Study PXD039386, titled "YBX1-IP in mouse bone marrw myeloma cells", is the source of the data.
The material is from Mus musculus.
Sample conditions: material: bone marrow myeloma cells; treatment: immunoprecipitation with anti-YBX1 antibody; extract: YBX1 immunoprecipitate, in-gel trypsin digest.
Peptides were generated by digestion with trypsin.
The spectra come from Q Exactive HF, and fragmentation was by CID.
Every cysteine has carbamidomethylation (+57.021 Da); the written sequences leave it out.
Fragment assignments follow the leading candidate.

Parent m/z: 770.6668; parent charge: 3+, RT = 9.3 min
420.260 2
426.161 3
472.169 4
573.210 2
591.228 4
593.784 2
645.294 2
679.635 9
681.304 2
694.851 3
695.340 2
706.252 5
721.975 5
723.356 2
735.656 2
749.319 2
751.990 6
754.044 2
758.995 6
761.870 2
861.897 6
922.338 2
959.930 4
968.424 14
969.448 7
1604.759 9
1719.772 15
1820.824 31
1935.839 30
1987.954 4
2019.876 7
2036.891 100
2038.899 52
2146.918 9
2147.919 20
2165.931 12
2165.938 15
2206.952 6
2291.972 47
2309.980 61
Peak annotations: 472.17: b5-H2O | 573.21: b6-H2O | 591.23: b6 | 645.29: y12(2+) | 679.64: y19(3+) | 706.25: b7 | 922.34: b9 | 968.42: y18(2+) | 1604.76: y15 | 1719.77: y16 | 1820.82: y17 | 1935.84: y18 | 2019.88: y19-NH3 | 2036.89: y19 | 2147.92: y20-H2O | 2165.93: y20 | 2309.98: precursor
Top candidate: GSETDTDSEVHESASDKDSVSK - 0.90
Molecular formula: C90H144N26O45
Mass error: +0.3 ppm
Bonds covered: 8 of 21
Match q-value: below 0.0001
Taxon: Mus musculus
Neutral mass: 2308.979 Da
Stretches of unproven order: G1-S2, S8-E9, H11-K22